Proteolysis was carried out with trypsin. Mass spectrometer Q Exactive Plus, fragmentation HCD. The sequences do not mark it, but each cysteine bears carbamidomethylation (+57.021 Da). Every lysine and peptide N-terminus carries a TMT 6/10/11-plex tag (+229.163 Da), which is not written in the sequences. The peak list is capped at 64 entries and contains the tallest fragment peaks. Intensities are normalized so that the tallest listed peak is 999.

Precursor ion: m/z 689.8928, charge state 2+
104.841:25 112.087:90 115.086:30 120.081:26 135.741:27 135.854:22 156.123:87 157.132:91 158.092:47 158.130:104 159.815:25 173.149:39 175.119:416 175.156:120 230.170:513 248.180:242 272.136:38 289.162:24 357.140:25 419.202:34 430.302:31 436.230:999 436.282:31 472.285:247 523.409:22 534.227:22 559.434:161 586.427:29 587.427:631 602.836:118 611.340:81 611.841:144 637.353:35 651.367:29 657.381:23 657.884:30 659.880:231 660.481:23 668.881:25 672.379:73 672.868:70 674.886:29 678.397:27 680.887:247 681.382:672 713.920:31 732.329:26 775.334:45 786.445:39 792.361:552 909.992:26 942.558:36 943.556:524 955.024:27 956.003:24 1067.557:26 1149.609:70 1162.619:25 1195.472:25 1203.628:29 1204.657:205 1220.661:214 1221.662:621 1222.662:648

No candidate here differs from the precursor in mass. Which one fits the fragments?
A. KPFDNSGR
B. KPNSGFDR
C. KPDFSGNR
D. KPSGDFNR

The answer is D.

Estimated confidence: 0.85
Peak labels: imm(R-NH3) at 112.087, imm(F) at 120.081, y1-NH3 at 158.092, y1 at 175.119, tag ion at 230.170, y2-NH3 at 272.136, y2 at 289.162, internal PSGD at 357.140, y3-NH3 at 419.202, y3 at 436.230, b5^2+ at 472.285, y4-NH3 at 534.227, a1 at 559.434, b1 at 587.427, b7^2+ at 602.836, precursor-H2O^2+ at 680.887, precursor-NH3^2+ at 681.382, y7-NH3 at 775.334, y7 at 792.361, b5 at 943.556, b7 at 1204.657